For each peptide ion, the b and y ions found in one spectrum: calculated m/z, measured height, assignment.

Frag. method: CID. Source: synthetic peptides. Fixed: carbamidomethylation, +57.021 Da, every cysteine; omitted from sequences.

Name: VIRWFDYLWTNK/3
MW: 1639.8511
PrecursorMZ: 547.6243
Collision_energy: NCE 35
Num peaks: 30
185.134 9 b3++
213.160 6 b2+
261.156 35 y2+
274.645 24 y4++
278.174 2 b4++
331.187 40 y5++
351.708 8 b5++
362.203 76 y3+
369.261 9 b3+
409.221 47 b6++
412.719 35 y6++
470.232 8 y7++
490.753 100 b7++
548.283 1 y4+
555.340 5 b4+
636.806 2 y9++
640.335 40 b9++
661.367 90 y5+
690.859 12 b10++
702.409 11 b5+
714.857 79 y10++
747.880 8 b11++
771.399 11 y11++
817.436 50 b6+
824.430 30 y6+
939.457 11 y7+
980.499 64 b7+
1086.526 1 y8+
1093.583 25 b8+
1279.662 1 b9+

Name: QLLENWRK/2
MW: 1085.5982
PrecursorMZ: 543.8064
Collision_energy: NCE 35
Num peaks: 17
242.150 21 b2+
302.172 4 y4++
303.214 9 y2+
355.234 23 b3+
366.693 7 y5++
423.235 29 y6++
470.754 87 b7++
479.777 26 y7++
484.277 12 b4+
489.293 16 y3+
598.320 2 b5+
603.336 59 y4+
732.379 56 y5+
784.399 2 b6+
845.463 100 y6+
940.500 14 b7+
958.547 15 y7+

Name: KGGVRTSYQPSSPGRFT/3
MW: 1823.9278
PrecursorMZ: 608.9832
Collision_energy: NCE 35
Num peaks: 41
171.610 1 b4++
186.124 1 b2+
212.121 1 y3++
240.632 1 y4++
243.145 1 b3+
249.661 1 b5++
267.134 1 y2+
342.214 1 b4+
343.701 1 b7++
376.190 1 y7++
423.235 1 y3+
424.717 8 y8++
425.233 8 b8++
498.315 1 b5+
537.788 2 b10++
570.278 1 y10++
577.309 15 y5+
581.304 2 b11++
624.820 3 b12++
664.318 10 y12++
664.341 10 y6+
673.347 1 b13++
686.394 1 b7+
701.857 1 b14++
742.368 1 y13++
751.373 6 y7+
779.908 1 b15++
820.413 4 y15++
848.426 33 y8+
848.924 33 y16++
849.458 100 b8+
853.442 2 b16++
976.485 1 y9+
977.516 11 b9+
1074.569 1 b10+
1139.548 1 y10+
1161.601 1 b11+
1226.580 1 y11+
1248.633 1 b12+
1327.628 1 y12+
1345.686 1 b13+

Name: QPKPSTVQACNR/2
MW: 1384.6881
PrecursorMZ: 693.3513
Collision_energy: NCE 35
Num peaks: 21
226.119 1 b2+
289.162 2 y2+
354.214 1 b3+
449.193 1 y3+
469.259 1 b9++
516.748 2 y9++
520.230 3 y4+
538.298 1 b5+
580.796 100 y10++
629.322 11 y11++
639.346 7 b6+
648.288 9 y5+
747.357 3 y6+
848.404 1 y7+
866.473 1 b8+
935.436 2 y8+
937.510 1 b9+
1032.489 22 y9+
1097.541 1 b10+
1160.584 5 y10+
1211.584 1 b11+

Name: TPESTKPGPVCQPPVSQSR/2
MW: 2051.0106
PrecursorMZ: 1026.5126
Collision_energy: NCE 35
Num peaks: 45
328.150 1 b3+
390.210 1 y3+
415.182 1 b4+
477.242 3 y4+
516.230 3 b5+
529.756 1 y9++
576.310 1 y5+
579.290 1 y10++
627.817 1 y11++
644.325 12 b6+
656.327 1 y12++
673.363 2 y6+
690.335 1 b13++
704.854 7 y13++
741.378 1 b7+
768.901 8 y14++
770.416 23 y7+
788.395 1 b15++
798.399 1 b8+
819.425 1 y15++
862.941 19 y16++
895.452 1 b9+
895.941 1 b17++
898.474 4 y8+
927.462 9 y17++
939.457 1 b18++
975.989 5 y18++
994.520 4 b10+
1058.505 6 y9+
1154.551 1 b11+
1157.573 1 y10+
1254.626 6 y11+
1282.610 9 b12+
1311.647 6 y12+
1379.662 1 b13+
1408.700 100 y13+
1476.715 1 b14+
1536.795 2 y14+
1575.784 2 b15+
1637.843 1 y15+
1662.816 1 b16+
1724.875 1 y16+
1790.874 1 b17+
1853.917 1 y17+
1877.906 1 b18+

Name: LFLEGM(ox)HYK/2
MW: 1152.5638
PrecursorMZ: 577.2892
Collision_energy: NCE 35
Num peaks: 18
261.160 44 b2+
310.176 13 y2+
326.150 1 y5++
374.244 11 b3+
447.213 75 y7++
447.235 75 y3+
503.286 8 b4+
504.236 1 b8++
520.747 45 y8++
560.308 4 b5+
594.270 4 y4+
651.292 52 y5+
707.343 1 b6+
780.334 58 y6+
844.402 15 b7+
893.419 100 y7+
1007.466 12 b8+
1040.487 5 y8+

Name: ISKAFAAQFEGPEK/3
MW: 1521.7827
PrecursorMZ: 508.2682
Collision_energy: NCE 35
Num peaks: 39
147.113 1 y1+
187.108 1 y3++
201.123 4 b2+
274.166 1 b5++
276.155 13 y2+
280.140 1 y5++
309.684 2 b6++
329.218 6 b3+
345.203 14 b7++
353.674 34 y6++
373.208 6 y3+
400.255 10 b4+
409.232 47 b8++
417.703 30 y7++
430.230 45 y4+
453.222 11 y8++
482.766 21 b9++
488.740 3 y9++
547.287 23 b10++
547.324 23 b5+
559.272 42 y5+
562.275 3 y10++
575.798 32 b11++
597.793 2 y11++
618.361 15 b6+
624.325 45 b12++
661.841 15 y12++
688.846 8 b13++
689.398 34 b7+
705.357 50 y13++
706.341 100 y6+
817.457 21 b8+
834.399 14 y7+
905.436 2 y8+
964.525 1 b9+
976.473 1 y9+
1093.568 1 b10+
1123.542 1 y10+
1194.579 1 y11+

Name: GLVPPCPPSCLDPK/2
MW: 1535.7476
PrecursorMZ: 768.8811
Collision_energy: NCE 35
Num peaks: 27
244.166 2 y2+
270.181 1 b3+
359.193 1 y3+
367.234 1 b4+
464.287 1 b5+
472.277 1 y4+
537.241 1 y9++
585.768 1 y10++
624.317 2 b6+
632.307 1 y5+
634.294 100 y11++
683.828 3 y12++
719.339 1 y6+
721.370 1 b7+
740.370 3 y13++
816.392 1 y7+
818.423 1 b8+
905.455 1 b9+
913.445 2 y8+
1065.486 1 b10+
1073.475 1 y9+
1170.528 1 y10+
1178.570 1 b11+
1267.581 4 y11+
1293.597 5 b12+
1366.649 1 y12+
1390.649 1 b13+